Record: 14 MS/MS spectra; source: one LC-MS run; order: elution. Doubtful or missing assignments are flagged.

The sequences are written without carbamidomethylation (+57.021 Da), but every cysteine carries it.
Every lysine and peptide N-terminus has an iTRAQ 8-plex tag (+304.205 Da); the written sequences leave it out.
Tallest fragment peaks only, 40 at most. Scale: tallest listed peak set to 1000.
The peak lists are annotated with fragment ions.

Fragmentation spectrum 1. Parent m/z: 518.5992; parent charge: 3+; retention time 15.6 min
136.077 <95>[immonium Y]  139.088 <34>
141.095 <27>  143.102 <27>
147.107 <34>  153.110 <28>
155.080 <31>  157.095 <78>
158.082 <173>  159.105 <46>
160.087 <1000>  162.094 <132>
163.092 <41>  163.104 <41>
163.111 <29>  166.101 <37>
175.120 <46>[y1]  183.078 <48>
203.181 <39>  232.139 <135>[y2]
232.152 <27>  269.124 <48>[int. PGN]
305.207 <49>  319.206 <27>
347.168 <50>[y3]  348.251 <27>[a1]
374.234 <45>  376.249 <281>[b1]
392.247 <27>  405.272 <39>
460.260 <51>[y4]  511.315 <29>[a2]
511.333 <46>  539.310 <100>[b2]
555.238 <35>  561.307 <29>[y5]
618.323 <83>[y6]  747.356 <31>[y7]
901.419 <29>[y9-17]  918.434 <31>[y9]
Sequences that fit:
1. AYPGNEGTIDGR (secure, 99%)
Backbone bonds with an ion: 10 of 11 | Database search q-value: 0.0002

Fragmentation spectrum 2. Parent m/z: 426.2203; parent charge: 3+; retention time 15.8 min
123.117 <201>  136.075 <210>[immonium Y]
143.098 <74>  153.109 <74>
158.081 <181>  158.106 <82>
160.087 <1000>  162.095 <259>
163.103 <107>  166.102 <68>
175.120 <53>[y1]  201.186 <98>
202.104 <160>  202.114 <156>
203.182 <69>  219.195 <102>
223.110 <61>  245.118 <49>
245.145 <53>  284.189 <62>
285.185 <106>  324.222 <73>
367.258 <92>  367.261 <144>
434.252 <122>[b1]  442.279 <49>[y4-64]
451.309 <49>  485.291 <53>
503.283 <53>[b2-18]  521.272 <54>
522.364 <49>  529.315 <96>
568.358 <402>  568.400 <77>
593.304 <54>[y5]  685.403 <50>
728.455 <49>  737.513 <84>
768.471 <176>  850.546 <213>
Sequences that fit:
1. ESYSALM(+15.99)R (probable, 90%)
Backbone bonds with an ion: 3 of 7 | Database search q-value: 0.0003

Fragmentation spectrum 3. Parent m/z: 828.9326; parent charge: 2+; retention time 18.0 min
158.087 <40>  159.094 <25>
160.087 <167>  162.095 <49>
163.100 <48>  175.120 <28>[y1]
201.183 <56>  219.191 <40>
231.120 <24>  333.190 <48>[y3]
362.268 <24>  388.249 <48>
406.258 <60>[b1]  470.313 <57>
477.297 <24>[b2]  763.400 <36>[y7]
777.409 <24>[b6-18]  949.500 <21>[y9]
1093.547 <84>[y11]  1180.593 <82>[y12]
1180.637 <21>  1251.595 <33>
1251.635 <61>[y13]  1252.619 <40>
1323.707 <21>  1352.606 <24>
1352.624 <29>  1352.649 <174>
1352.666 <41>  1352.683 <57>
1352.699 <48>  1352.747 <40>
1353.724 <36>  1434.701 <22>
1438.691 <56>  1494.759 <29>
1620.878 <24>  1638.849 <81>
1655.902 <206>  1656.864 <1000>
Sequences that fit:
1. TASGSSVTSLEGTR (secure, 99%)
Backbone bonds with an ion: 7 of 13 | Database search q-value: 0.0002

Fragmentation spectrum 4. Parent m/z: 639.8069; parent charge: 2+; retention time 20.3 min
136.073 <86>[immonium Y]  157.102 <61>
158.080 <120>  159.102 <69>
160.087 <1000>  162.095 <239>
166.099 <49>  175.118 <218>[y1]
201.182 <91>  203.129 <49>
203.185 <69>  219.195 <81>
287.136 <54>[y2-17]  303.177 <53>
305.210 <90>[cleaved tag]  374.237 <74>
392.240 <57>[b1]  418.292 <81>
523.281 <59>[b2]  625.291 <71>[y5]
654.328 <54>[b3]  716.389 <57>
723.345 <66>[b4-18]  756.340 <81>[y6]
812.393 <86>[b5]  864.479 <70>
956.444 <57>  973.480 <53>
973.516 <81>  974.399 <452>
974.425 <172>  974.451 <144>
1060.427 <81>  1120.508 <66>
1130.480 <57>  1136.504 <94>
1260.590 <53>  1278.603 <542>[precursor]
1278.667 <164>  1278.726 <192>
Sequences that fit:
1. SMMSAYER (secure, 99%)
Backbone bonds with an ion: 5 of 7 | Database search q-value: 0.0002

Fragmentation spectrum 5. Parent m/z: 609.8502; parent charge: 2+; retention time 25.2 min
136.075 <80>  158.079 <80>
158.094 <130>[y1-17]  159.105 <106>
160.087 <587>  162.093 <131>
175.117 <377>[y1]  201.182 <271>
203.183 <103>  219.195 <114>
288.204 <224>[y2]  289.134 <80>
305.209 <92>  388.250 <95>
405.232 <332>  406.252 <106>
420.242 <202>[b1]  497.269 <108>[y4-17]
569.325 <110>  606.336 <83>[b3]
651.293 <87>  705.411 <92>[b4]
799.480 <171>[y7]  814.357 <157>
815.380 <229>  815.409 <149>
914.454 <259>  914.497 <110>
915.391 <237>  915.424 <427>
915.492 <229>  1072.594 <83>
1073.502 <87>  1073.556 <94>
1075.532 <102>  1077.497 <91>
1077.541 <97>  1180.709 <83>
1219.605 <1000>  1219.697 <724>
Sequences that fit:
1. DVSVPELR (secure, 99%)
Backbone bonds with an ion: 5 of 7 | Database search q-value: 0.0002

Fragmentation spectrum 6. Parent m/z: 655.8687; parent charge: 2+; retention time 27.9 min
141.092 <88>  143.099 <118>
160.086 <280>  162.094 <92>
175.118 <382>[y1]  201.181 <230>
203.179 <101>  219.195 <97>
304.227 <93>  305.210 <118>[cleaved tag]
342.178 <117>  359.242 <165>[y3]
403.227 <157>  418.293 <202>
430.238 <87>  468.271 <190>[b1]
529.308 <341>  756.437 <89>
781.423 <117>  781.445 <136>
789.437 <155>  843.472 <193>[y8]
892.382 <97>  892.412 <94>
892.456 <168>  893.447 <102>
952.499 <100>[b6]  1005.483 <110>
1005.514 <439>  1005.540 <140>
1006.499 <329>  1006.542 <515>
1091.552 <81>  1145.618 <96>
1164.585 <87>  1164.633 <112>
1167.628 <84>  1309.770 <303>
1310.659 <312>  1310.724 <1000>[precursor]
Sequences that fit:
1. YVNVGDLAR (favoured, 65%)
2. ITFDVAPSR at M+1 (outside chance, 10%)

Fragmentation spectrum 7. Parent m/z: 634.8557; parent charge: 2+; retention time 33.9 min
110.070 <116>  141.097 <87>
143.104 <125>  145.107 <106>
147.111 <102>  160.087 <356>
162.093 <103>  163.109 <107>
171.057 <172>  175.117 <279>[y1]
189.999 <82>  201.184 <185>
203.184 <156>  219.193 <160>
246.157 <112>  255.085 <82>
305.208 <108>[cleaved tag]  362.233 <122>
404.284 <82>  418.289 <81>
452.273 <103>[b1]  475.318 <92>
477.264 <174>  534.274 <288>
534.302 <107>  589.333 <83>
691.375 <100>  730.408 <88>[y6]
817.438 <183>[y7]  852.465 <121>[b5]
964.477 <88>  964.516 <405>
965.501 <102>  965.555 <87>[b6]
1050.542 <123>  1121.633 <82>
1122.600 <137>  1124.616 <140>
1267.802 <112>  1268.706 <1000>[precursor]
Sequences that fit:
1. FSALELER (probable, 90%)
Backbone bonds with an ion: 5 of 7 | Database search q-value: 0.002

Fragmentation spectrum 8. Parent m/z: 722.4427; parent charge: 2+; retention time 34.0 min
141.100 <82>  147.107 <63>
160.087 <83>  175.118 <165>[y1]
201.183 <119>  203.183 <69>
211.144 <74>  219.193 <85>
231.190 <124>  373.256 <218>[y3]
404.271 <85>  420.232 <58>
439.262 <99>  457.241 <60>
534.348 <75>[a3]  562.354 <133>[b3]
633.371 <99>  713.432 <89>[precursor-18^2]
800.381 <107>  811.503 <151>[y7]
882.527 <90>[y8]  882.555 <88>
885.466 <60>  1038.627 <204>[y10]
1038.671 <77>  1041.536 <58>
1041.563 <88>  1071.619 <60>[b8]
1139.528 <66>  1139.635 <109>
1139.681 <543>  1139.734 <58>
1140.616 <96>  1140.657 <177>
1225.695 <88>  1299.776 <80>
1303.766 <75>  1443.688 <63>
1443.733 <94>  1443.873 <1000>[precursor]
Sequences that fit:
1. TGVAPIIDVVR (secure, 99%)
Backbone bonds with an ion: 5 of 10 | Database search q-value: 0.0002

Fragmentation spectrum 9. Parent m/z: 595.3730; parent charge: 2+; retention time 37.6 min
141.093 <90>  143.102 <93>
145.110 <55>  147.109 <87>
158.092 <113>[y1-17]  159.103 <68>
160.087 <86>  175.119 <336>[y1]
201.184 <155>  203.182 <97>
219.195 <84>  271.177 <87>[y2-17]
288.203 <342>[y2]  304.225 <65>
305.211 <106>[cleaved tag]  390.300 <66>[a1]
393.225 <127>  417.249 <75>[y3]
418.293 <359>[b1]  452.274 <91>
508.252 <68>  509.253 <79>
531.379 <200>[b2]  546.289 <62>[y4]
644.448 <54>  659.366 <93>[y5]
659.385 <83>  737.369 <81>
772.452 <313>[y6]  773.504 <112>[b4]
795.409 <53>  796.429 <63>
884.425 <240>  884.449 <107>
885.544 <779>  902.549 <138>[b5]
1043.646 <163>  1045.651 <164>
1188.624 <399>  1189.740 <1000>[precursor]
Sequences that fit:
1. LLIEELR (uncertain, 50%)
2. LILEELR (uncertain, 50%)

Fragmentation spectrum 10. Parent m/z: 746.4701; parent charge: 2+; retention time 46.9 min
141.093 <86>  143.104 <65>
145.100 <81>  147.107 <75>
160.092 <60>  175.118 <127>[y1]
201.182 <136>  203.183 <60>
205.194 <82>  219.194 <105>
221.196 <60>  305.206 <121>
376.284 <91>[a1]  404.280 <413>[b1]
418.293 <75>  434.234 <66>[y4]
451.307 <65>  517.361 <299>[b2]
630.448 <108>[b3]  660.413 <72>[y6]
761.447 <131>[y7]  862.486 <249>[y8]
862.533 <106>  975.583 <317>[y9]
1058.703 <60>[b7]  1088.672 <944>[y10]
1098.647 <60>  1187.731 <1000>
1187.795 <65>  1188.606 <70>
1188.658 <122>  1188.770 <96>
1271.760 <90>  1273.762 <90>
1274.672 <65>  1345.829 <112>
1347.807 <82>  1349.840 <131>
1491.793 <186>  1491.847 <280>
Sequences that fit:
1. VLITTLITASR (secure, 99%)
Backbone bonds with an ion: 7 of 10 | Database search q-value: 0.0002

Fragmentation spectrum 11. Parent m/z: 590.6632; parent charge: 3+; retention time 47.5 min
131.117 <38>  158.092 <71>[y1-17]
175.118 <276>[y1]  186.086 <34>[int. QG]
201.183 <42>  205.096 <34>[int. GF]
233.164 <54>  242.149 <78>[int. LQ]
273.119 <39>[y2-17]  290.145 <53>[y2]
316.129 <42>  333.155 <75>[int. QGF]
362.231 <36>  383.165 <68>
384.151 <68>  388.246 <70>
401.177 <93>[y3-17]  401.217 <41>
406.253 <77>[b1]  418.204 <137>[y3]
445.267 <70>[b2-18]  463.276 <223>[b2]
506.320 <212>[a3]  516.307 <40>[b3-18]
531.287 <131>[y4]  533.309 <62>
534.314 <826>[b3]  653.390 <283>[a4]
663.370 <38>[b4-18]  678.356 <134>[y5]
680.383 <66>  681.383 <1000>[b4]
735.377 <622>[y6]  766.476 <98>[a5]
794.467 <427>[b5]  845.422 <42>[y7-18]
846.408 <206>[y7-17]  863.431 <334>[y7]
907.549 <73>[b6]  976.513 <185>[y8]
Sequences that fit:
1. TGAFLLQGFIQDR (secure, 99%)
Backbone bonds with an ion: 12 of 12 | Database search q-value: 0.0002

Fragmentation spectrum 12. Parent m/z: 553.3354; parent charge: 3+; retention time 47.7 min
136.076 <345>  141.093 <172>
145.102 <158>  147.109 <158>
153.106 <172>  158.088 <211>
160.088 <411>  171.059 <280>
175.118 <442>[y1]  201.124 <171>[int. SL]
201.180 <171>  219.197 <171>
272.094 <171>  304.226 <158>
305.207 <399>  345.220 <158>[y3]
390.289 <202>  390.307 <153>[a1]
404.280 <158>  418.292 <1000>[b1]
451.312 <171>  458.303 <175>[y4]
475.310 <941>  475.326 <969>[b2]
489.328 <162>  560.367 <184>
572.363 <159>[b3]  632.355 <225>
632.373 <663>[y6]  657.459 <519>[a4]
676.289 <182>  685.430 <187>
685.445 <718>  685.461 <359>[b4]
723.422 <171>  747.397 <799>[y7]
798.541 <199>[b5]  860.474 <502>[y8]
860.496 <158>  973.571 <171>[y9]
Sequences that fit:
1. LGPLLLDSSLAVR (probable, 90%)
Backbone bonds with an ion: 10 of 12 | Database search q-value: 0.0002

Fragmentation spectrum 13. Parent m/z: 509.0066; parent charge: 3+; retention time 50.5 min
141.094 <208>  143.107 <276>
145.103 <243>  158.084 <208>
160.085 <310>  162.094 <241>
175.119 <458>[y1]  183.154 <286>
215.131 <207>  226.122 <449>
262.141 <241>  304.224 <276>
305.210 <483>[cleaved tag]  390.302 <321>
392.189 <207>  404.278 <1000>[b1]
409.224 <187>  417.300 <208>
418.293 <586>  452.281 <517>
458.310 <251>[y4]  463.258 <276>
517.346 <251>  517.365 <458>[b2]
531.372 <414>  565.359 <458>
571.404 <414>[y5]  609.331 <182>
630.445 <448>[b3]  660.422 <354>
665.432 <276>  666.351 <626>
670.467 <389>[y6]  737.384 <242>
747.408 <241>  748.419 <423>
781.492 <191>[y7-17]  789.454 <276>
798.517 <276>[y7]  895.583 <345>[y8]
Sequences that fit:
1. VILPQVLLGLR (secure, 99%)
Backbone bonds with an ion: 8 of 10 | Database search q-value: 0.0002

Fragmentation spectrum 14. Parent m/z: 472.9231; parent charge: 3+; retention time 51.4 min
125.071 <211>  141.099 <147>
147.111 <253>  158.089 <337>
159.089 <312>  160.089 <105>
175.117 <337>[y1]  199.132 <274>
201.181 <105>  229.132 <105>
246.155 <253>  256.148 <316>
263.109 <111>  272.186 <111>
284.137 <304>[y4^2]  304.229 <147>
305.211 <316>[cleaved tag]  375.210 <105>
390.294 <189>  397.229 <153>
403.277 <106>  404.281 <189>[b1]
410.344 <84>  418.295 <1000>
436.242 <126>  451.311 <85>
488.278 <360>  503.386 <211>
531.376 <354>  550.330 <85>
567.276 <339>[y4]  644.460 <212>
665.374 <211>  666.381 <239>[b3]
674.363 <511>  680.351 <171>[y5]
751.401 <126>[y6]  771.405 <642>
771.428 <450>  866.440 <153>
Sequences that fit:
1. VFDAIMNFR (secure, 99%)
Backbone bonds with an ion: 5 of 8 | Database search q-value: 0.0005

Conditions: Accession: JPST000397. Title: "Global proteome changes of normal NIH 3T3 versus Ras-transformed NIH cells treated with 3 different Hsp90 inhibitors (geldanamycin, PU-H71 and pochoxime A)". This sample is of Mus musculus origin. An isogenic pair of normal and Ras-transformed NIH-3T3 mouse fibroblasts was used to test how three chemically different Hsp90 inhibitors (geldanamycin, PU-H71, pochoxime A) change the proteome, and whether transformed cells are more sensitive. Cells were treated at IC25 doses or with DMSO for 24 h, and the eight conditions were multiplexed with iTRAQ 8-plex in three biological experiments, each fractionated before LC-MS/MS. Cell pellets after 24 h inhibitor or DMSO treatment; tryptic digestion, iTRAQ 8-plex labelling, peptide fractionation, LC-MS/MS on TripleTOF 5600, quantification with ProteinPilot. The sample: material: cultured fibroblast cells; time: 24 h treatment; medium: DMEM with 10% fetal bovine serum; mixed in run: normal NIH-3T3 and Ras-transformed NIH-3T3 cells treated with vehicle (DMSO), geldanamycin, PU-H71 or pochoxime A. The digest was prepared with trypsin. Spectrometer: TripleTOF 5600.